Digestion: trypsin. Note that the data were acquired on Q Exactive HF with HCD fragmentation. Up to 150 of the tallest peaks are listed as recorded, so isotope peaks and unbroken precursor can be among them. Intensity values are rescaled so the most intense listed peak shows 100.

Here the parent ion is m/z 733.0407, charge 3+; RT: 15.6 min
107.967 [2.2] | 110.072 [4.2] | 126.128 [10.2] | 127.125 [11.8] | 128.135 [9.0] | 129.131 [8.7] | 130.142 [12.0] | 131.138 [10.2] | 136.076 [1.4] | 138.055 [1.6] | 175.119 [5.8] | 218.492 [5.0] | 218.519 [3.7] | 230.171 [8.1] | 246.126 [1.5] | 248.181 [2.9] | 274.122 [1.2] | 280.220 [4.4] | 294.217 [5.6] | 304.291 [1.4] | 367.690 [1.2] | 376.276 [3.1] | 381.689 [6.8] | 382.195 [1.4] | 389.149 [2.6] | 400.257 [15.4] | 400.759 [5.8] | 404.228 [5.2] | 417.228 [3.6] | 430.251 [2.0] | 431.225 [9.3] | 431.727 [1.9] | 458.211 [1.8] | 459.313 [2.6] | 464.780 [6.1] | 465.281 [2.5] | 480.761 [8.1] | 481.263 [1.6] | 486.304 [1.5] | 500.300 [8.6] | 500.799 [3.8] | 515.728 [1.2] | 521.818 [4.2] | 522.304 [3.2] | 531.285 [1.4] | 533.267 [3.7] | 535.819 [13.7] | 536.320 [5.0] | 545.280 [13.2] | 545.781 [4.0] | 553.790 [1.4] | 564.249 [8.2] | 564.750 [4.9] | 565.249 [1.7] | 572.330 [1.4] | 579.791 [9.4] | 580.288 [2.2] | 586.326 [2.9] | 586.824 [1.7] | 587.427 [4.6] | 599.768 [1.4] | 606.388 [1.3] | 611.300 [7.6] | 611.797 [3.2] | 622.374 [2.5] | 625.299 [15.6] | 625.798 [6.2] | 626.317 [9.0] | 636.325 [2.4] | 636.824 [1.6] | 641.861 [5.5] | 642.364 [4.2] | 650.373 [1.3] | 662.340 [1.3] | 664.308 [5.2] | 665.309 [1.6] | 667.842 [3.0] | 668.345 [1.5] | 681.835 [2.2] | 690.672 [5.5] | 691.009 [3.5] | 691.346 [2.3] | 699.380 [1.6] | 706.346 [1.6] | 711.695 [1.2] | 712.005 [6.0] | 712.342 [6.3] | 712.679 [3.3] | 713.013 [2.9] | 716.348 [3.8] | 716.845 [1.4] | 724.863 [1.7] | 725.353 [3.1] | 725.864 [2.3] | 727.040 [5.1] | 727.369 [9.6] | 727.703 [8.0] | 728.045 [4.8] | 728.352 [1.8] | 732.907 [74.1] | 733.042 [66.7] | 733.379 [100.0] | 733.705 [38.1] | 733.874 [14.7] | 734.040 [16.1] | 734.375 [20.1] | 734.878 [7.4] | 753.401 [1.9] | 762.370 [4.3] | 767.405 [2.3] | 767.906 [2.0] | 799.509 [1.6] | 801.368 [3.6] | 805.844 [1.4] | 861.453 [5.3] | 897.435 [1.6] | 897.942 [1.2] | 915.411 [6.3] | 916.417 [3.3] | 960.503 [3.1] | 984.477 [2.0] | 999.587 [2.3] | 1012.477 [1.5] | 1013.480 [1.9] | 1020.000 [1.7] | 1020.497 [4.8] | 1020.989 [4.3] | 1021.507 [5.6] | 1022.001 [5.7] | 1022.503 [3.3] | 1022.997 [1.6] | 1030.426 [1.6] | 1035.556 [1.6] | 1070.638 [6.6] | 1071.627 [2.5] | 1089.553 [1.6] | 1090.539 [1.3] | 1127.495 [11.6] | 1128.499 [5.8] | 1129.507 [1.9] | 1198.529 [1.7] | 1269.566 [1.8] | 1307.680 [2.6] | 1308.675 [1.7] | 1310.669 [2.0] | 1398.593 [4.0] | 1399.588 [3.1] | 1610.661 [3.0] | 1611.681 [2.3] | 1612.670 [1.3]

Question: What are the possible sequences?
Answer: [TMT6plex]-K[TMT6plex]PDEAAPDNHMEGTAR
Probability correct: 0.99
Not ruled out: none close

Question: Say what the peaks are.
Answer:
- 110.072: immonium H
- 126.128: reporter ion
- 127.125: reporter ion
- 128.135: reporter ion
- 129.131: reporter ion
- 130.142: reporter ion
- 131.138: reporter ion
- 175.119: y1
- 230.171: tag ion
- 294.217: b1++
- 400.257: b3++
- 400.759: b3++ iso1
- 404.228: y4
- 458.211: y8++
- 464.780: b4++
- 465.281: b4++ iso1
- 500.300: b5++
- 500.799: b5++ iso1
- 515.728: y9++
- 533.267: y5
- 535.819: b6++
- 536.320: b6++ iso1
- 564.249: y10++
- 564.750: y10++ iso1
- 565.249: y10++ iso2
- 587.427: b1
- 599.768: y11++
- 641.861: b8++
- 642.364: b8++ iso1
- 664.308: y6
- 665.309: y6 iso1
- 727.040: prec-H2O+++
- 727.369: prec-NH3+++
- 727.703: prec-NH3+++ iso1
- 733.042: prec+++
- 733.379: prec+++ iso1
- 767.405: b10++
- 767.906: b10++ iso1
- 799.509: b3
- 801.368: y7
- 805.844: y15++
- 897.435: b12++
- 897.942: b12++ iso1
- 915.411: y8
- 916.417: y8 iso1
- 999.587: b5
- 1030.426: y9
- 1070.638: b6
- 1127.495: y10
- 1128.499: y10 iso1
- 1129.507: y10 iso2
- 1198.529: y11
- 1269.566: y12
- 1398.593: y13
- 1399.588: y13 iso1

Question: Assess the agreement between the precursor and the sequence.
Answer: From the calculated m/z, 733.0406, an error of +0.2 ppm follows.

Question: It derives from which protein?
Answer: Zinc fingers and homeoboxes protein 2 (Zhx2, Q80VX4), residues 202 to 217.